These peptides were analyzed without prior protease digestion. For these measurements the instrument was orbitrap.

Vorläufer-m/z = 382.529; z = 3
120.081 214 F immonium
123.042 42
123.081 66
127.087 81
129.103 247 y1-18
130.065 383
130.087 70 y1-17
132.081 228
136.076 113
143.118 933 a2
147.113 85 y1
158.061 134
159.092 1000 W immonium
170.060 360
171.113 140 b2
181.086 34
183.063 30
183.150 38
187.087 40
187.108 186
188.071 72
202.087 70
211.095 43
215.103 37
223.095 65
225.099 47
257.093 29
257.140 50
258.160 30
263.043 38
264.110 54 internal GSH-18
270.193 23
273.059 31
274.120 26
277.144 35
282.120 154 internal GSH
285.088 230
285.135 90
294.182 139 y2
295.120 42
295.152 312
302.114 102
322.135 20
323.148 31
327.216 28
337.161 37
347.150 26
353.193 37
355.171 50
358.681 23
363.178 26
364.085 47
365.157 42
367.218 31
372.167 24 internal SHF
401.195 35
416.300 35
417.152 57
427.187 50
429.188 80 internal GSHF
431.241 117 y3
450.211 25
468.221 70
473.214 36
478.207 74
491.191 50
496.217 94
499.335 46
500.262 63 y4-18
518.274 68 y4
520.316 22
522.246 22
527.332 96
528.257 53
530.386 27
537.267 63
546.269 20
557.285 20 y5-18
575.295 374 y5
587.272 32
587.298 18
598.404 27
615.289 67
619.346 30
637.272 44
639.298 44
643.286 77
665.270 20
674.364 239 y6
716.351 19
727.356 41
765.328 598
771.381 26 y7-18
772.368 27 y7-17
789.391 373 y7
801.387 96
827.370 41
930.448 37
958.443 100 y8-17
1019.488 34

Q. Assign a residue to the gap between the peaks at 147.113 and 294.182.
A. Subtraction gives 147.069, which matches the residue mass of phenylalanine (F) (147.068).

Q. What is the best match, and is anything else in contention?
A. AVWDVGSHFK
Confidence: almost certain
Runners-up: -

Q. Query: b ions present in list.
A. b2.

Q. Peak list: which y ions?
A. y1, y2, y3, y4, y5, y6 and y7.

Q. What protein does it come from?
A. ADP-ribosylation factor-like protein 17 (ARL17A, Q8IVW1), residues 64 to 73.